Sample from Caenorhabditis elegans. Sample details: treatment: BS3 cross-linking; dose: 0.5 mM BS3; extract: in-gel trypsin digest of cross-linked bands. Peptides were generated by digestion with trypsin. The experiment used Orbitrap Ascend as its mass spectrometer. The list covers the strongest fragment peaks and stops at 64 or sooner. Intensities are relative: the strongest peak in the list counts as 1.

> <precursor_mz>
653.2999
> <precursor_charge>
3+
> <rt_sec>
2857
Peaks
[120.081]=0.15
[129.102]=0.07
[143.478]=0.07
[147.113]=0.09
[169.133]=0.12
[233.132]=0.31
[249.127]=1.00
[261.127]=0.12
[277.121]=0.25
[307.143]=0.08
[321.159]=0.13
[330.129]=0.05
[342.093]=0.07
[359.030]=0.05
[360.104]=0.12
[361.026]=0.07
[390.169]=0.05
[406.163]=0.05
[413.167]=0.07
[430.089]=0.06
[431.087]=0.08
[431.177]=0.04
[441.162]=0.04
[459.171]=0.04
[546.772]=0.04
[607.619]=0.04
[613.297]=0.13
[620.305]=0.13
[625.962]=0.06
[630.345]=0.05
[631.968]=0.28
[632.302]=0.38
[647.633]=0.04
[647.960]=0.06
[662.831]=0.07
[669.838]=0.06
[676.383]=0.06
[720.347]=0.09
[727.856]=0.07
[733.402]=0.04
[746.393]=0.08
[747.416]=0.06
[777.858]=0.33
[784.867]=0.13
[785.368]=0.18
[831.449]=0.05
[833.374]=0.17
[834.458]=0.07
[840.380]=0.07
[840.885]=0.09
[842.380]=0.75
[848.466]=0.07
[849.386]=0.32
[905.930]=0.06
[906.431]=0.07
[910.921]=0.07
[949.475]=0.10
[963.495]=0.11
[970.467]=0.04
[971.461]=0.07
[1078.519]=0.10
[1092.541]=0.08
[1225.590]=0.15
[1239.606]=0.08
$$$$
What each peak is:
y1+: 147.113
y2+: 321.159
y5+: 676.383
y6+: 747.416
y7+: 848.466
y8+: 963.495
y9+: 1092.541
y9++: 546.772
y10+: 1239.606
y10++: 620.305
y11++: 669.838
y13++: 784.867
y14++: 849.386
y15++: 905.930
b2+: 261.127
b3+: 390.169
y1-H2O+: 129.102
y14-H2O++: 840.380
a2+: 233.132
precursor-CH4SO+++: 631.968
internal DDV: 330.129
internal EDD-H2O: 342.093
internal EDD: 360.104
internal EDDV: 459.171
immonium F: 120.081
precursor-CH4SO+++ isotope: 632.302
y13++ isotope: 785.368
y14-H2O++ isotope: 840.885
y15++ isotope: 906.431
Peptide call: M[Oxidation]LEDDVFEDTANKIC[Propionamide]K (strong, 90%)
PTMs: oxidation on M1 and propionamide on C15; Chemical formula: C82H132N20O31S2; Error: -1.5 ppm; Share of listed intensity explained: 43%; Bonds covered: 12 of 15; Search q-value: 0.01; From protein: Chromosome condensation protein dpy-27 (dpy-27, P48996); Residues: 1112-1127; Taxon: Caenorhabditis elegans; Measured neutral mass: 1956.878 Da; Order not fixed by the main ion series: N12-I14